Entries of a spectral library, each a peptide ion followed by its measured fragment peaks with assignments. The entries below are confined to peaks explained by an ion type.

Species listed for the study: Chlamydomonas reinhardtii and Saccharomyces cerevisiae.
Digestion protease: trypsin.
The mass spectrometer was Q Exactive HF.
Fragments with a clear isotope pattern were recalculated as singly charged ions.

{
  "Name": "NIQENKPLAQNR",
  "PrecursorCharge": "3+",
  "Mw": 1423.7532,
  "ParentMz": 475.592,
  "mass_to_charge": [101.071,175.119,200.140,228.135,417.220,590.315,601.343,681.367,698.394,940.532,1180.611,1197.635],
  "height": [7,16,62,8,8,14,9,5,100,7,35,7],
  "assignment": ["Imm-Q","y1","a2","b2","y3","y10-H2O^2+","y5","y6-NH3","y6","y8","y10-NH3","y10"]
}
Est. probability: 99%

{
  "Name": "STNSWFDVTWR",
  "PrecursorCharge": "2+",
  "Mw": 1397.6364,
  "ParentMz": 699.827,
  "mass_to_charge": [120.081,159.092,161.092,171.077,175.120,189.087,202.083,285.121,361.198,372.150,462.245,561.314,676.340,823.409,1009.496,1096.519,1210.571],
  "height": [8,15,18,10,27,13,10,8,9,12,21,40,43,100,73,32,16],
  "assignment": ["Imm-F","Imm-W","a2","b2-H2O","y1","b2","int. NS","b3-H2O","y2","b4-H2O","y3","y4","y5","y6","y7","y8","y9"]
}
Est. probability: 99%

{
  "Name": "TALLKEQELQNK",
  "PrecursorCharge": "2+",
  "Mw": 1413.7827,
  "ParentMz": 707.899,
  "mass_to_charge": [101.071,129.102,130.087,145.097,147.113,173.093,242.187,261.156,286.176,372.188,502.298,565.313,657.370,759.401,888.443,1016.536,1129.623,1242.713],
  "height": [12,100,16,24,34,53,16,29,64,14,11,12,12,24,41,57,17,20],
  "assignment": ["Imm-Q","y1-H2O","y1-NH3","a2","y1","b2","int. LK","y2","b3","y3-NH3","y4","y9^2+","y11^2+","y6","y7","y8","y9","y10"]
}
Est. probability: 99%